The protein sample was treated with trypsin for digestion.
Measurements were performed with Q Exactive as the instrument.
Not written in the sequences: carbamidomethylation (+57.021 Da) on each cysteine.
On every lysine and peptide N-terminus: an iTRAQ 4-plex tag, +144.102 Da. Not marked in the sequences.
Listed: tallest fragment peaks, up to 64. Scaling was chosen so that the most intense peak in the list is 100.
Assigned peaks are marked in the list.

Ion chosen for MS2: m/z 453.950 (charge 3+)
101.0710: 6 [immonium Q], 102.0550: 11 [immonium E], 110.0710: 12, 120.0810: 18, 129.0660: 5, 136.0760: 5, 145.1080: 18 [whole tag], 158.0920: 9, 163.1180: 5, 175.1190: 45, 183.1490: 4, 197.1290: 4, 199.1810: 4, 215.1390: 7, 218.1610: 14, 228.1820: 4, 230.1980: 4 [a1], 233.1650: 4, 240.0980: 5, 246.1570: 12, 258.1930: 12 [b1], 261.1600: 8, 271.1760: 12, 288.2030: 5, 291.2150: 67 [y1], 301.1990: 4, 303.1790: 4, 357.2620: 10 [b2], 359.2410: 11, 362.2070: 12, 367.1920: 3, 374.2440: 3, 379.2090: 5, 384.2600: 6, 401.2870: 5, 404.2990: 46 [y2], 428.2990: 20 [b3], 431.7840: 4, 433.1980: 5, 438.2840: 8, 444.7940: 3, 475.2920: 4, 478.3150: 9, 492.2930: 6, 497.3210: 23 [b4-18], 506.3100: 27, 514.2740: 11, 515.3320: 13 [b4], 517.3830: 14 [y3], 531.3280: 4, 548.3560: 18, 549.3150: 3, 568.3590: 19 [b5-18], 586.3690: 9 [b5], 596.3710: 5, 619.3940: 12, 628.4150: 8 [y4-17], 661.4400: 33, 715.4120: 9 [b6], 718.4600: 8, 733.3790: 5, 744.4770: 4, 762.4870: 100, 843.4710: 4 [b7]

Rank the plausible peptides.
{"LVASAEQLLK": "90%"}

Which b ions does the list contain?
b1, b2, b3, b4, b5, b6 and b7.

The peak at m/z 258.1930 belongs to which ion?
mz=258.1930; ion=b1; description=the first residue (L), charge 1+

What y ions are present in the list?
y1, y2 and y3.